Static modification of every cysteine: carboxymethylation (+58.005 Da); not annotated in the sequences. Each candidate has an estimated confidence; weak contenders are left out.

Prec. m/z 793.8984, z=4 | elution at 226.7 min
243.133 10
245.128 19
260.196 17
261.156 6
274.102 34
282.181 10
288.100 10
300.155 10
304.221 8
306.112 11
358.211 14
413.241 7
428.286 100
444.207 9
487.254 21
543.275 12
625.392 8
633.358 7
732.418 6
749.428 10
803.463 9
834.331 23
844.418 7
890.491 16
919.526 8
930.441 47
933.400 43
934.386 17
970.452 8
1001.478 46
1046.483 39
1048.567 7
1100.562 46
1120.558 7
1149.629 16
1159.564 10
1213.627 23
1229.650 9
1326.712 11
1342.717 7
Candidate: RLEEASLLHQFQADADDIDAWM(ox)LDILK
Probability correct: 0.60
Assignments: [(260.196, "y2"), (1120.558, "y9"), (970.452, "b17++")]

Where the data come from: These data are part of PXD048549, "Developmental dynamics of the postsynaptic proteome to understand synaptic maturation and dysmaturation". The study covers Callithrix jacchus and Mus musculus. Experimental condition: health: normal; time: adult; extract: postsynaptic density fraction. Digested with trypsin. Peptides were fragmented with HCD and the spectra were recorded on Q Exactive HF-X.